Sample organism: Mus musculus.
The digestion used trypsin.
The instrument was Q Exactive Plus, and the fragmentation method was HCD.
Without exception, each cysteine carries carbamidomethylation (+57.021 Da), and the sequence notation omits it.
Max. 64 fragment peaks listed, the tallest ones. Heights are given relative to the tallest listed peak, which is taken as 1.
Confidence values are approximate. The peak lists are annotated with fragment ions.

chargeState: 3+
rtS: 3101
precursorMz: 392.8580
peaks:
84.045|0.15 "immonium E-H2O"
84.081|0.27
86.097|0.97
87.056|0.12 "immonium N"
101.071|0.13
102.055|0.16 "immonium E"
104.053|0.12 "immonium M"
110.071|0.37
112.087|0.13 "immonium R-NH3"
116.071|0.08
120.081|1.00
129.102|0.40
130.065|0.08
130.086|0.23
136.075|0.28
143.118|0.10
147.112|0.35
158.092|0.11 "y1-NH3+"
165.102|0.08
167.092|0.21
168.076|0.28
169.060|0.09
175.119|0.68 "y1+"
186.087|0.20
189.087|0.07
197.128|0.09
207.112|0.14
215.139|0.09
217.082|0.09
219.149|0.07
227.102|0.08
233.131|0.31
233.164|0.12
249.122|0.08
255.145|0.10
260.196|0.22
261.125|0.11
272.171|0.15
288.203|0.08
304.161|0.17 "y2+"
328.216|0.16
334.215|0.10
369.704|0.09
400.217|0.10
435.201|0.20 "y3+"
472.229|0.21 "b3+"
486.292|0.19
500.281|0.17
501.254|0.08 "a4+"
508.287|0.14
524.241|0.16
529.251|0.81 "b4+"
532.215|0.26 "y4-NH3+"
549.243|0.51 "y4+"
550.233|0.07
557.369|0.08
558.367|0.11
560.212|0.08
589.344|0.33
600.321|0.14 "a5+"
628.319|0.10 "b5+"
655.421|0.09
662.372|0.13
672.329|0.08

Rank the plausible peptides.
RWEGVNMER 99%

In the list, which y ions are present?
y1, y2, y3 and y4.

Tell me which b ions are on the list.
b3, b4 and b5.